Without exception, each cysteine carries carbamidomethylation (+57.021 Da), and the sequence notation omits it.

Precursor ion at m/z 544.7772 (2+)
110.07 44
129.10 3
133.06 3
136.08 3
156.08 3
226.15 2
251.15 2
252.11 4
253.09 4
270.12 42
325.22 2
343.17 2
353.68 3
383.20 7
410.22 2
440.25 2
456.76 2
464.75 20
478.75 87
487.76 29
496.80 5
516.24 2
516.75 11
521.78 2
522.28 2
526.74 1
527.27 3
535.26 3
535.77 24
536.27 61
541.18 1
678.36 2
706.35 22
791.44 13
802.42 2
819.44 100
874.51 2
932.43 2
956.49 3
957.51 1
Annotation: y1 133.06 | y2 270.12 | y3 383.20 | b3 343.17 | b6 706.35 | b6^2+ 353.68 | b7 819.44 | b7^2+ 410.22 | b8 956.49 | b8^2+ 478.75 | y2-H2O 252.11 | y2-NH3 253.09 | b7-NH3 802.42 | a6 678.36 | a7 791.44 | prec-H2O^2+ 535.77 | prec-NH3^2+ 536.27 | internal-LH 251.15 | immonium H 110.07 | immonium Y 136.08
Call: RGESIYLHN
Estimated confidence: 99%
Next best: none found
Mods: none | Calculated mass: 1087.5411 Da | Precursor mass error: -1.1 ppm | Share of listed intensity explained: 81% | Bond coverage: 4 of 8 | Neutral mass: 1087.540 Da | Stretches of unproven order: R1-E3, S4-Y6

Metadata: Experimental condition: run type: standard. Fragmentation was done with HCD. Origin: chemical peptide synthesis.